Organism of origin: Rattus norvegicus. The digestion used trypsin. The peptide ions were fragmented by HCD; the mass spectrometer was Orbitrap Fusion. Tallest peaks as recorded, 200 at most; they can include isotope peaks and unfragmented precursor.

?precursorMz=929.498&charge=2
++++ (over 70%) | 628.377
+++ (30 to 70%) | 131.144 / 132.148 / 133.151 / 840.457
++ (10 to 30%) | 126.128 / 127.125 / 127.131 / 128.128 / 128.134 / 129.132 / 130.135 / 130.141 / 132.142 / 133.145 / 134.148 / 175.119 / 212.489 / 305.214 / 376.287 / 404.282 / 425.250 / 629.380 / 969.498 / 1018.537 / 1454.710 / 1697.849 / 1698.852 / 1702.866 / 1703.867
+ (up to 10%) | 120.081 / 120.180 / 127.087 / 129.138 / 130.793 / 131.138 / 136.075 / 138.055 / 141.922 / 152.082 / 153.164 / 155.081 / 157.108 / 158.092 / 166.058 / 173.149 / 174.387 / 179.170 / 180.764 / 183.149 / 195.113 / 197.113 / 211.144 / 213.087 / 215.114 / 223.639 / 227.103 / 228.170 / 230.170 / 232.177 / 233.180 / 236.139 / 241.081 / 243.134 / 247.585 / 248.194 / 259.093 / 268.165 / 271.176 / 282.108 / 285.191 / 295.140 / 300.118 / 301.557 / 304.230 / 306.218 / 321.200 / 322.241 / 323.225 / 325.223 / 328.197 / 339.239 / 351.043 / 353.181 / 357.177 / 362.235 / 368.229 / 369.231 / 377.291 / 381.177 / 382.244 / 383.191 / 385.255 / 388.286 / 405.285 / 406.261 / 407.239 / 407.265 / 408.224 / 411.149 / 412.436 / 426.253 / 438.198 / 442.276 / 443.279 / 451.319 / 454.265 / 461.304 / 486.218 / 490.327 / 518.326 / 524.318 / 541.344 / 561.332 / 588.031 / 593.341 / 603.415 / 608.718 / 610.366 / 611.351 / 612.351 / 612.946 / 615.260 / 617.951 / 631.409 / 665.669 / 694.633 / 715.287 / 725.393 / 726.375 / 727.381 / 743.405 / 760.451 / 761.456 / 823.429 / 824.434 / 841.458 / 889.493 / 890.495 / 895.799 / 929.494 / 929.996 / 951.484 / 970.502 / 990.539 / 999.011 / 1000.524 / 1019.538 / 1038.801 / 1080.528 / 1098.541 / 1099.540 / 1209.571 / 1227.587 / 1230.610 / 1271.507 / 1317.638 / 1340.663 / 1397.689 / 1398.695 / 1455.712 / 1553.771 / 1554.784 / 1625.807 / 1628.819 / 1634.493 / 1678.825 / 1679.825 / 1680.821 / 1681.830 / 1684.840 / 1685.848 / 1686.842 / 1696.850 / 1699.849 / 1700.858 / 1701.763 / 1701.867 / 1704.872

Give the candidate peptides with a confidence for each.
(+304.21)-VGGLEEEPDSVGPLR - 0.99

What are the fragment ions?
628.38 y6 | 132.15 reporter | 840.46 y8 | 133.15 reporter | 131.14 reporter | 130.14 reporter | 127.13 reporter | 127.13 reporter | 404.28 b1 | 134.15 reporter | 133.15 reporter | 128.13 reporter | 128.13 reporter | 126.13 reporter | 129.13 reporter | 132.14 reporter | 376.29 a1 | 305.21 cleaved tag | 425.25 y4-NH3 | 629.38 y6 isotope | 130.14 reporter | 175.12 y1 | 1454.71 y14 | 969.50 y9 | 1018.54 b7 | 442.28 y4 | 889.49 b6 | 1455.71 y14 isotope | 760.45 b5 | 841.46 y8 isotope | 631.41 b4 | 518.33 b3 | 129.14 reporter | 461.30 b2 | 131.14 reporter | 1098.54 y10 | 368.23 y3-NH3 | 385.26 y3 | 155.08 internal GP | 183.15 internal PL-CO | 541.34 y5 | 603.42 a4 | 610.37 y6-H2O | 268.17 internal GPL | 930.00 parent^2 isotope | 929.49 parent^2 | 1230.61 b9 | 1397.69 y13 | 211.14 internal PL | 158.09 y1-NH3 | 1019.54 b7 isotope | 213.09 internal PD | 970.50 y9 isotope | 1099.54 y10 isotope | 282.11 internal PDS-H2O | 951.48 y9-H2O | 127.09 internal GP-CO | 157.11 y1-H2O | 726.38 y7-NH3 | 1227.59 y11 | 357.18 internal GGLE | 271.18 y2-NH3 | 611.35 y6-NH3 | 524.32 y5-NH3 | 300.12 internal PDS | 890.50 b6 isotope | 823.43 y8-NH3 | 990.54 a7 | 1340.66 y12 | 243.13 internal LE | 377.29 a1 isotope | 1398.70 y13 isotope | 761.46 b5 isotope | 743.41 y7 | 241.08 internal EE-H2O | 426.25 y4-NH3 isotope | 725.39 y7-H2O | 1080.53 y10-H2O | 369.23 y3-NH3 isotope | 259.09 internal EE | 227.10 internal EP | 1000.52 b7-H2O | 1209.57 y11-H2O | 443.28 y4 isotope | 1317.64 b10 | 824.43 y8-NH3 isotope | 727.38 y7-NH3 isotope | 306.22 cleaved tag isotope | 490.33 a3 | 612.35 y6-NH3 isotope | 405.29 b1 isotope

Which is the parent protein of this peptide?
Amyloid beta precursor like protein 2 (Aplp2, P15943), residues 673 to 687.

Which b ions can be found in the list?
b1, b2, b3, b4, b5, b6, b7, b9 and b10.